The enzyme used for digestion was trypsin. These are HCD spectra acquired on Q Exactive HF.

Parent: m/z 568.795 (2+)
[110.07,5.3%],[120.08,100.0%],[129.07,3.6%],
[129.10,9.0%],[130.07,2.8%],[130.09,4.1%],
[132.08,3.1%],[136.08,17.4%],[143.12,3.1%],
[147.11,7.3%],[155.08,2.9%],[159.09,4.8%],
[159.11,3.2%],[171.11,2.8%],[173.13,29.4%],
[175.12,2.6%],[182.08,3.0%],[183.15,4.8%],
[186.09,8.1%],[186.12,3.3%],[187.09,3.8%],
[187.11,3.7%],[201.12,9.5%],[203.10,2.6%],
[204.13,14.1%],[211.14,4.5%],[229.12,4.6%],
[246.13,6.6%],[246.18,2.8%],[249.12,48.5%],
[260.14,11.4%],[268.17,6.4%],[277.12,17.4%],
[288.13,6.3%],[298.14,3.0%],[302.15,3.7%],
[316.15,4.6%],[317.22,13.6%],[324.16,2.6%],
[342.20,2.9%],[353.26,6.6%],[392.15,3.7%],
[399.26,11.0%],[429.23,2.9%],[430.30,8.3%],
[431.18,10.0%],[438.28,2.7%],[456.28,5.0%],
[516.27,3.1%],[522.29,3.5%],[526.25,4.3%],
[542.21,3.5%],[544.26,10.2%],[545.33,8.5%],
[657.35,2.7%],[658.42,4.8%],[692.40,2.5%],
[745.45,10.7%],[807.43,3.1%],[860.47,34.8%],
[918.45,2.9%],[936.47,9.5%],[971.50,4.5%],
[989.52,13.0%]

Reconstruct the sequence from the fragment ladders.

Precursor neutral mass is 1135.575 Da (m/z 568.795, charge state 2+).

y series | from C-terminus | start H2O + H+ (19.018):
y1 147.11: +128.09 = K
y2 204.13: +57.02 = G
y3 317.22: +113.09 = L/I
y4 430.30: +113.08 = L/I
y5 545.33: +115.03 = D
y6 658.42: +113.09 = L/I
y7 745.45: +87.03 = S
y8 860.47: +115.02 = D
y9 989.52: +129.05 = E
Step from the last y ion to MH+: 147.06 = F

Start at 1.007 (a proton) and follow the b series from the N-terminus:
b2 277.12: +276.11 = a gap that could be E + F
b3 392.15: +115.03 = D

The spectrum is assigned to FEDSLDLLGK, calculated mass 1135.576 Da. These steps cannot tell L from I.

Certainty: 0.99
Annotated peaks:
Imm-F: 120.08
y1-H2O: 129.10
y1-NH3: 130.09
internal-LG-CO: 143.12
y1: 147.11
internal-LG: 171.11
internal-SL-CO: 173.13
y2-H2O: 186.12
y2-NH3: 187.11
internal-SL: 201.12
y2: 204.13
internal-LD: 229.12
a2: 249.12
b2: 277.12
internal-DSL-H2O: 298.14
internal-DSL: 316.15
y3: 317.22
internal-LDL: 342.20
b3: 392.15
internal-SLDL: 429.23
y4: 430.30
internal-DSLD: 431.18
y5: 545.33
y6: 658.42
y7: 745.45
y8: 860.47
y9-H2O: 971.50
y9: 989.52